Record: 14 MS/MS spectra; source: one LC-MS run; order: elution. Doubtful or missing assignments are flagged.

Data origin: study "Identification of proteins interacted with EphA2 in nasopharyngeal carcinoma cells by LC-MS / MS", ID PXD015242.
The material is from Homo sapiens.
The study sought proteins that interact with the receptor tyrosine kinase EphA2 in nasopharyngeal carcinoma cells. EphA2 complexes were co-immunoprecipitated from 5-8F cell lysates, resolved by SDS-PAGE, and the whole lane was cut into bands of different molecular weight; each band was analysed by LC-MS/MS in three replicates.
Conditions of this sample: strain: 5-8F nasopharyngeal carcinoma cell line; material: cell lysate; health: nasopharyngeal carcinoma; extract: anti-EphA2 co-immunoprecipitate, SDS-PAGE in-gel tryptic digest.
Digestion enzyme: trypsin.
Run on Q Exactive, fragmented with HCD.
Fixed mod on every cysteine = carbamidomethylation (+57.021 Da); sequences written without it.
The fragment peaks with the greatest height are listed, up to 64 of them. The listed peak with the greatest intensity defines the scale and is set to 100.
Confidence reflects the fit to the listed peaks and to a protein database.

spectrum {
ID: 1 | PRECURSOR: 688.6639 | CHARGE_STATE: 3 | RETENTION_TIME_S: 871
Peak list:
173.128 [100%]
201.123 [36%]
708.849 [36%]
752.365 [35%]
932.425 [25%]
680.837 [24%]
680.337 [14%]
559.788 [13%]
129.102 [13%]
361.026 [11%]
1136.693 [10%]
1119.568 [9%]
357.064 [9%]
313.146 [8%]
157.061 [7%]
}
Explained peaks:
y10^2 559.79
y13^2 680.34
y14^2 708.85
y15^2 752.37
y19^2 932.43
b2 201.12
a2 173.13
y13^2 M+1 680.84
Peptide call: SLSSGESGPGSPTHSHSLSPR
ID confidence: fairly confident
PTMs: none | Protein: Microtubule-associated serine/threonine-protein kinase 2 (MAST2, Q6P0Q8)

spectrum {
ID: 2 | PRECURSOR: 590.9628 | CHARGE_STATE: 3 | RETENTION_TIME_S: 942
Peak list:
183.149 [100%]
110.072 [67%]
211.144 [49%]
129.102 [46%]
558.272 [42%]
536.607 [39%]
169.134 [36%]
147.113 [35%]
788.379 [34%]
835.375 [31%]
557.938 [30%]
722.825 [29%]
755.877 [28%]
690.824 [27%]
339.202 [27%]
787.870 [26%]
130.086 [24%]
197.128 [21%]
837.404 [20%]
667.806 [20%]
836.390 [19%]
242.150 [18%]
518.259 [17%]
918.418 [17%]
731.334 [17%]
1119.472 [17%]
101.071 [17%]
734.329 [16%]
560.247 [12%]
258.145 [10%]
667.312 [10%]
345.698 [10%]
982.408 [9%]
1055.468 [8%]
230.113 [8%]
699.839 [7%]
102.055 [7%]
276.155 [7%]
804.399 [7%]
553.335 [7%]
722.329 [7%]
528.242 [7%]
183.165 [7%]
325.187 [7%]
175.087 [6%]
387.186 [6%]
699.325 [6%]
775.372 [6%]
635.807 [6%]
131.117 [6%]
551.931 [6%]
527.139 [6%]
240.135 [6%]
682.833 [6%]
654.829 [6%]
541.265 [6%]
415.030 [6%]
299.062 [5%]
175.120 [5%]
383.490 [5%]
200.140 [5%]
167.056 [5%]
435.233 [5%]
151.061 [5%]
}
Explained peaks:
y1 147.11
y2 276.16
y4 518.26
y6 734.33
y7 835.38
y8 982.41
y9 1119.47
y9^2 560.25
y11^2 667.31
y12^2 731.33
y13^2 787.87
y14^2 836.39
y14^3 557.94
b2 197.13
y1-H2O 129.10
y1-NH3 130.09
y2-H2O 258.15
y3-NH3 387.19
y8-CH4SO 918.42
y9-CH4SO 1055.47
y9-CH4SO^2 528.24
y12-H2O^2 722.33
y12-NH3^2 722.83
y13-CH4SO^2 755.88
y14-CH4SO^2 804.40
a2 169.13
internal PLQ 339.20
internal PLQTL 553.34
immonium Q 101.07
immonium E 102.06
immonium H 110.07
y14^3 M+1 558.27
y13^2 M+1 788.38
Peptide call: VPLQTLHM[Oxidation]TSENQEK
ID confidence: confident
PTMs: oxidation on M8 | Protein: Putative ATP-dependent RNA helicase DHX57 (DHX57, Q6P158)

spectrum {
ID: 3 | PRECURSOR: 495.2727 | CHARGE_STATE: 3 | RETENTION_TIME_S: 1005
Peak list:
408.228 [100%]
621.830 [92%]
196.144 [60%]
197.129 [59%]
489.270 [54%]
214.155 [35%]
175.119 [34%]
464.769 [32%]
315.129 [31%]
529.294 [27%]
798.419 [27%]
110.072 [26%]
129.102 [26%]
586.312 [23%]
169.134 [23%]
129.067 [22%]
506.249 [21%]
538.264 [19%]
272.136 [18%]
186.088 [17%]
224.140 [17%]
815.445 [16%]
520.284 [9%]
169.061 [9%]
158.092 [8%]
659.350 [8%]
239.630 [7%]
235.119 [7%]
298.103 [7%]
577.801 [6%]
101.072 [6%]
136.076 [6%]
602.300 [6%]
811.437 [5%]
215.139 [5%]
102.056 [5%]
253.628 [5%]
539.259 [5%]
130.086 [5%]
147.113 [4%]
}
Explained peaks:
y1 175.12
y7 815.45
y7^2 408.23
y8^2 464.77
y9^2 529.29
y10^2 586.31
y11^2 621.83
y1-NH3 158.09
y5-NH3 602.30
y7-NH3 798.42
y9-H2O^2 520.28
y10-NH3^2 577.80
b2-H2O 224.14
b5-H2O 538.26
a1 101.07
a2 214.16
parent-H2O^3 489.27
internal PV-CO 169.13
internal AN 186.09
internal PV 197.13
internal ANE 315.13
immonium E 102.06
Peptide call: QIANEIPVSSNRR
ID confidence: confident
PTMs: none | Protein: 5'-3' exoribonuclease 1 (XRN1, Q8IZH2)

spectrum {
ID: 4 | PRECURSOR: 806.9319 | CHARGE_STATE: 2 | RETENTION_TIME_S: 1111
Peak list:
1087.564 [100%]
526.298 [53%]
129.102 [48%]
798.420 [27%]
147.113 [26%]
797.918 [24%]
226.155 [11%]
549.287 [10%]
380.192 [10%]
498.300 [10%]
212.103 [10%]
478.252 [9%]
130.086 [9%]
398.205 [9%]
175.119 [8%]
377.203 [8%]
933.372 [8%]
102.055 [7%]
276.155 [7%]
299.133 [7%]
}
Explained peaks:
y1 147.11
y2 276.16
y3 377.20
y4 478.25
y5 549.29
y10 1087.56
b2 226.16
b5 526.30
y1-H2O 129.10
y1-NH3 130.09
a5 498.30
parent-H2O^2 797.92
parent-NH3^2 798.42
internal PN 212.10
internal PNS 299.13
internal PNSV 398.21
immonium E 102.06
Peptide call: KPNSVPQELAATTEK
ID confidence: confident
PTMs: none | Protein: LIM and calponin homology domains-containing protein 1 (LIMCH1, Q9UPQ0)

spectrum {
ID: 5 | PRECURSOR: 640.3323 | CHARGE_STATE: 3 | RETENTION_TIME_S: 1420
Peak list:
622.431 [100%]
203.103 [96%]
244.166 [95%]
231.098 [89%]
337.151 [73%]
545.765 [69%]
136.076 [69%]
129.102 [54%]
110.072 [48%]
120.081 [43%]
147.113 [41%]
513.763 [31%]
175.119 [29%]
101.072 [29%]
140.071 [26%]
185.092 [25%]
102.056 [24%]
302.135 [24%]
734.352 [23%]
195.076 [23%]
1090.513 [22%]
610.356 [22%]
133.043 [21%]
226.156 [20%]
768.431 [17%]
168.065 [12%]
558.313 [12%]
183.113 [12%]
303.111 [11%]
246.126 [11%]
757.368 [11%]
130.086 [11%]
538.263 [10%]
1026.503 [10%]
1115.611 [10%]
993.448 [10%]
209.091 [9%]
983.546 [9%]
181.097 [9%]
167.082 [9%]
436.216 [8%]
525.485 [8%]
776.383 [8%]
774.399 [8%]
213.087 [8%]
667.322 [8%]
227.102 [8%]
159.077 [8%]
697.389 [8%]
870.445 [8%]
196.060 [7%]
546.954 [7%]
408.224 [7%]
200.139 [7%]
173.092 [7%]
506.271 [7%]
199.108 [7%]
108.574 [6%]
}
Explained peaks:
y1 147.11
y2 244.17
y6 610.36
y7 697.39
y8 768.43
y11^2 558.31
b2 231.10
b3 302.14
y1-H2O 129.10
y1-NH3 130.09
y2-H2O 226.16
b2-H2O 213.09
a2 203.10
internal AAC 303.11
internal PHLAS 506.27
immonium E 102.06
immonium H 110.07
immonium C(cam) 133.04
Peptide call: TEAACLSAPHLASPPATPK
ID confidence: fairly confident
PTMs: only the fixed ones | Protein: Transcription factor Gibbin (AHDC1, Q5TGY3)

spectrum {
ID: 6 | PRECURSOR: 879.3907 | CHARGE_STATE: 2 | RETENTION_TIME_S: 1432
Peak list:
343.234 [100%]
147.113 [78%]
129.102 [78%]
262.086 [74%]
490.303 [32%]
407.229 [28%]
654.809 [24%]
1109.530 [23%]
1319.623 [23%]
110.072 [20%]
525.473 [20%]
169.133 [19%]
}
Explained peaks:
y1 147.11
y3 343.23
y4 490.30
y9 1109.53
b2 262.09
y1-H2O 129.10
Peptide call: M[Oxidation]NNCLSQM[Oxidation]EQFPVK
ID confidence: fairly confident
PTMs: oxidation on M1 and oxidation on M8 | Protein: E3 ubiquitin-protein ligase TRIP12 (TRIP12, Q14669)

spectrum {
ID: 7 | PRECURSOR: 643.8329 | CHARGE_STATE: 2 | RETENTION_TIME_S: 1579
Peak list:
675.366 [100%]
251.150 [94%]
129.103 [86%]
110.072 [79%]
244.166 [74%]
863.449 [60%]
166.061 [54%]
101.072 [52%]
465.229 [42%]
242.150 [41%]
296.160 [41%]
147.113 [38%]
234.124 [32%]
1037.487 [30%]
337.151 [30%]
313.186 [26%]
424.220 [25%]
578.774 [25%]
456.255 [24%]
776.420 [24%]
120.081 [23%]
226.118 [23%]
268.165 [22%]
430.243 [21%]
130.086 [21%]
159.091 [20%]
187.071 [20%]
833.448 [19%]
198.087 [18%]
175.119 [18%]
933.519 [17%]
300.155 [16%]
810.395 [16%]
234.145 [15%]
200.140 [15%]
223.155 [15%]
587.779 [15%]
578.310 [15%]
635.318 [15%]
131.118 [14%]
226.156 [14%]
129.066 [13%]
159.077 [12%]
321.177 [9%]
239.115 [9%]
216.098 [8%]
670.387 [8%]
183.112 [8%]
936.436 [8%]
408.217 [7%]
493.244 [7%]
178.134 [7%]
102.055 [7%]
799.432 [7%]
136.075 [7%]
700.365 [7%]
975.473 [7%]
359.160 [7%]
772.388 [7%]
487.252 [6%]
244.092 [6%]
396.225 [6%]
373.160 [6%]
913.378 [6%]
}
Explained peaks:
y1 147.11
y2 234.15
y3 321.18
y5 465.23
y6 578.31
y7 675.37
y8 776.42
y9 863.45
b3 296.16
b4 424.22
y1-H2O 129.10
y1-NH3 130.09
y10-H2O^2 487.25
b5-H2O 493.24
a3 268.17
a4 396.23
parent-NH3^2 635.32
internal ALQ 313.19
immonium Q 101.07
Peptide call: [Gln->pyro-Glu]-QALQSTPLGSSSK
ID confidence: confident
PTMs: cyclisation to pyroglutamate on the N-terminus | Protein: Protein transport protein Sec16A (SEC16A, O15027)

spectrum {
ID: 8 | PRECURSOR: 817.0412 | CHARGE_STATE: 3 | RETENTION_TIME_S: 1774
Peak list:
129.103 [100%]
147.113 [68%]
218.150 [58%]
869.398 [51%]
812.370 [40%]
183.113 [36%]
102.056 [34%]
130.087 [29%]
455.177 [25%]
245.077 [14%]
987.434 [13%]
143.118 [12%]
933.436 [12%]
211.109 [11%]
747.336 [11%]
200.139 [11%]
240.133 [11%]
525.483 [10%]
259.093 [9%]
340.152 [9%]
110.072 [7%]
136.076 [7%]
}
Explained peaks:
y1 147.11
y2 218.15
y13^2 812.37
y14^2 869.40
y15^2 933.44
b2 211.11
b3 340.15
b4 455.18
b16^2 987.43
y1-H2O 129.10
y1-NH3 130.09
y2-H2O 200.14
a2 183.11
internal ED 245.08
internal EE 259.09
immonium E 102.06
Peptide call: [Gln->pyro-Glu]-QVEDEKNSFREQLEEEEEAK
ID confidence: fairly confident
PTMs: cyclisation to pyroglutamate on the N-terminus | Protein: Myosin-9 (MYH9, P35579)

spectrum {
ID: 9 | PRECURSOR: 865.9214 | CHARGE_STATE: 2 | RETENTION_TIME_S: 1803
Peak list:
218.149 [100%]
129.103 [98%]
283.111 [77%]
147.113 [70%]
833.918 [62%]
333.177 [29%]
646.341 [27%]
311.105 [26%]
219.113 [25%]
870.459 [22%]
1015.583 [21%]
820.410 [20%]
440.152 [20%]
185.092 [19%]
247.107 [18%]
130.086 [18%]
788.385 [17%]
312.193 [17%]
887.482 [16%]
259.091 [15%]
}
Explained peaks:
y1 147.11
y2 218.15
y3 333.18
y6 646.34
y8 887.48
y9 1015.58
b2 311.11
b3 440.15
y1-H2O 129.10
y1-NH3 130.09
y8-NH3 870.46
b2-CH4SO 247.11
a2 283.11
parent-CH4SO^2 833.92
internal EE 259.09
Peptide call: M[Oxidation]YEEFKQLALEDAK
ID confidence: confident
PTMs: oxidation on M1 | Protein: La-related protein 1 (LARP1, Q6PKG0)

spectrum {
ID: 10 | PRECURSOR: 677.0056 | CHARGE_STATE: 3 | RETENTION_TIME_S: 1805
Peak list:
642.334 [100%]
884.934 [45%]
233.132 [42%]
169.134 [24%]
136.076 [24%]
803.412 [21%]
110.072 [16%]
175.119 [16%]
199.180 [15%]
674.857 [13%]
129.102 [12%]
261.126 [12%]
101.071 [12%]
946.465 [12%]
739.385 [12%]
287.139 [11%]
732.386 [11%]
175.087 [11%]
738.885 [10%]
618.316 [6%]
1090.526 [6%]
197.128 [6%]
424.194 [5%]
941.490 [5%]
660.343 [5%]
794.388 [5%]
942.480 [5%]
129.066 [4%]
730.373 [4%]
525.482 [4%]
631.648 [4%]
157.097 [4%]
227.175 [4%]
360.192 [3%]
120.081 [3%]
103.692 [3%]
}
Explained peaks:
y1 175.12
y10^2 618.32
y11^2 674.86
y12^2 738.89
y13^2 803.41
y14^2 884.93
y15^2 941.49
b2 261.13
b3 424.19
b6 794.39
y9-NH3 1090.53
y12-NH3^2 730.37
b2-CH4SO 197.13
b3-CH4SO 360.19
a2 233.13
immonium Q 101.07
immonium F 120.08
immonium Y 136.08
y12^2 M+1 739.39
Peptide call: M[Oxidation]LYEQLQSNSLFNNRR
ID confidence: fairly confident
PTMs: oxidation on M1 | Protein: Putative ATP-dependent RNA helicase DHX57 (DHX57, Q6P158)

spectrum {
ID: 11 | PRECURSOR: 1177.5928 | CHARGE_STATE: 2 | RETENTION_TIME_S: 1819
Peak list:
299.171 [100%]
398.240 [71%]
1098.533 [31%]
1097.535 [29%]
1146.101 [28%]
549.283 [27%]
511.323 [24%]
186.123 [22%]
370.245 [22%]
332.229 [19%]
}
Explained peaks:
y3 332.23
b3 299.17
b4 398.24
b5 511.32
a4 370.25
internal GK 186.12
Peptide call: AINVLLEGNPDTHSWEM[Oxidation]VGKK
ID confidence: tentative

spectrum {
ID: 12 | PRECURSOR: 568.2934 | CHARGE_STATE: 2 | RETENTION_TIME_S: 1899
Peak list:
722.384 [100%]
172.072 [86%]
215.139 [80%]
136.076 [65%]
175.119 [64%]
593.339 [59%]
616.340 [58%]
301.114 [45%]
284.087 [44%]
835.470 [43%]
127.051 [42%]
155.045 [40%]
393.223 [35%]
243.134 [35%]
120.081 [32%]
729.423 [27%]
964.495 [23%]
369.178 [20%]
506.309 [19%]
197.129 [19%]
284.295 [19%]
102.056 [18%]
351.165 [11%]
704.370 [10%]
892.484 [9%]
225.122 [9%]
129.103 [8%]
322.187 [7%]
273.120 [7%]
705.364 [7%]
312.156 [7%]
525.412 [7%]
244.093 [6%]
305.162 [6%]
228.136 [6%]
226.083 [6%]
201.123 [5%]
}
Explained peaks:
y1 175.12
y2 322.19
y3 393.22
y4 506.31
y5 593.34
y6 722.38
y7 835.47
b2 172.07
b3 301.11
y2-NH3 305.16
y6-H2O 704.37
y6-NH3 705.36
b2-NH3 155.05
b3-NH3 284.09
a3 273.12
internal SI 201.12
internal EL-CO 215.14
internal EL-H2O 225.12
internal NE-H2O 226.08
internal EL 243.13
internal NE 244.09
immonium E 102.06
immonium F 120.08
Peptide call: GNELESIAFR
ID confidence: confident
PTMs: none | Protein: Telomerase-binding protein EST1A (SMG6, Q86US8)

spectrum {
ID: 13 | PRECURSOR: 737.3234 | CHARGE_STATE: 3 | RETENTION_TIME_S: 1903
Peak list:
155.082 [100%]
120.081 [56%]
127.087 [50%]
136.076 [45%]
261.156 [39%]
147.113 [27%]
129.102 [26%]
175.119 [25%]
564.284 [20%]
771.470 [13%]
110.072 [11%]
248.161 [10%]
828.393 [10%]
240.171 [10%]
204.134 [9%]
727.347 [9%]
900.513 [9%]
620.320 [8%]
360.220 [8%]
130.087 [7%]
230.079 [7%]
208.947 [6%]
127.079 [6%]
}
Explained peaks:
y1 147.11
y2 204.13
y3 261.16
y4 360.22
y6 564.28
y7 727.35
b2 155.08
y1-H2O 129.10
y1-NH3 130.09
a2 127.09
a3 240.17
immonium F 120.08
immonium Y 136.08
Peptide call: GPIPGYGSGFSSGGM[Oxidation]DYGM[Oxidation]VGGK
ID confidence: fairly confident
PTMs: oxidation on M15 and oxidation on M19 | Protein: Trinucleotide repeat-containing gene 6B protein (TNRC6B, Q9UPQ9)

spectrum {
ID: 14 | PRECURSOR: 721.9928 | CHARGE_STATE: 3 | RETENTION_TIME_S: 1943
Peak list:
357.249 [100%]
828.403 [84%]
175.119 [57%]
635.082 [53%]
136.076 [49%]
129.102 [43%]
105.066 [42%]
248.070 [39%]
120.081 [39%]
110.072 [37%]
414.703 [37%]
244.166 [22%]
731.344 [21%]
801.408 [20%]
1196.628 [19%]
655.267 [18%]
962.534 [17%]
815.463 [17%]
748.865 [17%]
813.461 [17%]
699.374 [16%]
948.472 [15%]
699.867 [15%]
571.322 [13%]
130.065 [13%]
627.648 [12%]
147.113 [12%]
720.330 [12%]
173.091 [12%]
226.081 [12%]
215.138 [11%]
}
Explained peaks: -
Peptide call: not identified